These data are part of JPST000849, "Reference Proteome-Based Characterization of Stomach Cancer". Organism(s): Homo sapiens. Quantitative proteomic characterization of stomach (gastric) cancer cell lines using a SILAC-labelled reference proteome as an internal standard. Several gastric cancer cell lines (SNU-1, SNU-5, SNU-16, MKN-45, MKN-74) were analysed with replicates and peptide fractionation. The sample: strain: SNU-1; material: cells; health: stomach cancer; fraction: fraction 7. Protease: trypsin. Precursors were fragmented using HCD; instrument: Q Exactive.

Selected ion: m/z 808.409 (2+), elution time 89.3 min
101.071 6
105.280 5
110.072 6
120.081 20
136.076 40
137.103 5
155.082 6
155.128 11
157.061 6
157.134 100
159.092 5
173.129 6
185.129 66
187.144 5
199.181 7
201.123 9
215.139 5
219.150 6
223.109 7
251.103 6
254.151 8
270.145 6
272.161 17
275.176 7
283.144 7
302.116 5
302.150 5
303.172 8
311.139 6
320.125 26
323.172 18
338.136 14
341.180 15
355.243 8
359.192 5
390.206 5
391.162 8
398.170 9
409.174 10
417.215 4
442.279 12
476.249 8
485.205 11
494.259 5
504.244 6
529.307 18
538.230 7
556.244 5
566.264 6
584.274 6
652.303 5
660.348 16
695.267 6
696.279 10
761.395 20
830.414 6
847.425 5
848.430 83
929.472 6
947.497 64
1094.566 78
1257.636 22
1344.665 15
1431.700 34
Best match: AISSYFVSTMSSSIK(+8)
Estimated probability: 99%
Formula: C65[13C]6H114N14[15N]2O24S
Theoretical neutral mass: 1614.8055 Da
Matched intensity: 79%
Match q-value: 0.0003
From protein: Core histone macro-H2A.1 (MACROH2A1, O75367)
Observed mass: 1614.803 Da
Order not fixed by the main ion series: A1-I2, S13-I14
Annotation: y1 (155.128) | y3 (355.243) | y4 (442.279) | y5 (529.307) | y6 (660.348) | y7 (761.395) | y8 (848.430) | y9 (947.497) | y10 (1094.566) | y11 (1257.636) | y12 (1344.665) | y13 (1431.700) | b2 (185.129) | b3 (272.161) | b4 (359.192) | y8-H2O (830.414) | b3-H2O (254.151) | b4-H2O (341.180) | b5-H2O (504.244) | a2 (157.134) | IS-CO internal (173.129) | IS internal (201.123) | SY-CO internal (223.109) | SY internal (251.103) | YF-CO internal (283.144) | YF internal (311.139) | SSY-H2O internal (320.125) | SSY internal (338.136) | SYF internal (398.170) | SSYF internal (485.205) | immonium F (120.081) | immonium Y (136.076)